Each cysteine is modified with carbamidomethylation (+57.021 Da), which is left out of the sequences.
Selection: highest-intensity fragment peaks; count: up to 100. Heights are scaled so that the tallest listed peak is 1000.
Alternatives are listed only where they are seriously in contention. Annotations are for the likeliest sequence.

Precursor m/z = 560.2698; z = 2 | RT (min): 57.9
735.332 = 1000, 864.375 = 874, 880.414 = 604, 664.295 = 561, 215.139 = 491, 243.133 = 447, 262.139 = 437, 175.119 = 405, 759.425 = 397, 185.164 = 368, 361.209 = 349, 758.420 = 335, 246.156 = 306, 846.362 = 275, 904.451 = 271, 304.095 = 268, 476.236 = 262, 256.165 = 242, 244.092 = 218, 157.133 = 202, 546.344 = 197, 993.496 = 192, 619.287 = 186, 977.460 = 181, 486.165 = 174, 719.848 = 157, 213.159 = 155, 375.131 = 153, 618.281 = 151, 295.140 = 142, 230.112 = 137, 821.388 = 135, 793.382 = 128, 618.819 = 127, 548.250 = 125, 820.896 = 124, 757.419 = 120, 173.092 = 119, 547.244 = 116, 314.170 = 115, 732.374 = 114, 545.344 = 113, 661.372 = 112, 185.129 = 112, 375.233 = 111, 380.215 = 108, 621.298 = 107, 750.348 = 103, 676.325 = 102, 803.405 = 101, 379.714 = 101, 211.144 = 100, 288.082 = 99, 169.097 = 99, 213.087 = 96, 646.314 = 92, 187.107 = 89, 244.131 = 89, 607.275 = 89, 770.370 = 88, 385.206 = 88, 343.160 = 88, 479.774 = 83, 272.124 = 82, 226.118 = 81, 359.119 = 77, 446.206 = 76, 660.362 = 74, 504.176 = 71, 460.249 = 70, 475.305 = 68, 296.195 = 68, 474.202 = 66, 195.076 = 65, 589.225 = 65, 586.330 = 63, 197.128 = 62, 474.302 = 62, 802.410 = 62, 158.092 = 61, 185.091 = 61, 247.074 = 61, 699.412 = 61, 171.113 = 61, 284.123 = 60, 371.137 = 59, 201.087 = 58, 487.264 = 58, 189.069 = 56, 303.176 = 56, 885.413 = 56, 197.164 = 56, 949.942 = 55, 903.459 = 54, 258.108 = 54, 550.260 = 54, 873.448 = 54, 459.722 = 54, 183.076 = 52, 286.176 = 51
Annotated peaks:
m/z 244.13: y2-H2O
m/z 256.17: b3
m/z 258.11: internal-EAG
m/z 262.14: y2
m/z 304.10: internal-GMD
m/z 314.17: internal-AIE
m/z 361.21: y3
m/z 375.13: internal-AGMD
m/z 385.21: b4
m/z 476.24: y4
m/z 607.28: y5
m/z 664.30: y6
m/z 735.33: y7
m/z 846.36: y8-H2O
m/z 864.38: y8
m/z 977.46: y9
Possible sequences:
1) AAIEAGMDVDK (99%)
Modifications: none
Precursor error: -2.4 ppm
Explained intensity: 32%
Neutral mass: 1118.525 Da

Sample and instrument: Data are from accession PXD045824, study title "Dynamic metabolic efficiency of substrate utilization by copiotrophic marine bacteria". The study covers Alteromonas macleodii and Ruegeria pomeroyi DSS-3. Experimental condition: strain: DSS-3; material: cells; medium: acetate. Digestion: trypsin. The data come from Orbitrap Fusion.